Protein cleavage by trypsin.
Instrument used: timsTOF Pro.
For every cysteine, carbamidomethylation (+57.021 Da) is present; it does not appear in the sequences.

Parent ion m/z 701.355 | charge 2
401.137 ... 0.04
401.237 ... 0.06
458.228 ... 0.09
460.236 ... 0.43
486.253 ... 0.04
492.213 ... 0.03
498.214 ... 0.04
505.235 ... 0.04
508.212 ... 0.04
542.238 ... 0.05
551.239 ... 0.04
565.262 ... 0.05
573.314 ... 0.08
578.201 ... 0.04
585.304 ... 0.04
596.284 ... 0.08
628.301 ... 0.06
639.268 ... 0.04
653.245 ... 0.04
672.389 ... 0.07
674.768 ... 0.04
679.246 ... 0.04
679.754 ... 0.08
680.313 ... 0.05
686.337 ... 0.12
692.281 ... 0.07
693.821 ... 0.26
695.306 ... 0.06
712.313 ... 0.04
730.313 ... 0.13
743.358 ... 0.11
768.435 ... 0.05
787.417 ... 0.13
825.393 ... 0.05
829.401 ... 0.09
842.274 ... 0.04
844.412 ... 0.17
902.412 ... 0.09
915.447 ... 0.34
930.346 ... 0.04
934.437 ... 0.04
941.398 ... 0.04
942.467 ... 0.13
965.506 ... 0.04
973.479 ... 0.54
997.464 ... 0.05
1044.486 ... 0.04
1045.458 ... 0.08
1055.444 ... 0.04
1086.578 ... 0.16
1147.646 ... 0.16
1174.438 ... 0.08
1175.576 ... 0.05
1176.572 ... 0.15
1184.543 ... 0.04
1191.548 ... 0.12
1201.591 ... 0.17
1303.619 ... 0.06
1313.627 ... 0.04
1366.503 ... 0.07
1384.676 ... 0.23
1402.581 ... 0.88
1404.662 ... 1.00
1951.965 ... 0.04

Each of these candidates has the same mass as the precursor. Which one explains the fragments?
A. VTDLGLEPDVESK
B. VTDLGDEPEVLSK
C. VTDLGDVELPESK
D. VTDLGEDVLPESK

The answer is D, VTDLGEDVLPESK. Matching b and y ions: 4 for A, 6 for B, 8 for C and 11 for D.

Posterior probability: 99%
Annotation: y9+ at 973.479 | y4+ at 460.236 | y11+ at 1201.591 | y10+ at 1086.578 | b7+ at 730.313 | b9+ at 942.467 | y7+ at 787.417 | b8+ at 829.401 | y5+ at 573.314 | y6+ at 672.389 | b5+ at 486.253 | b7-H2O+ at 712.313 | y11-NH3+ at 1184.543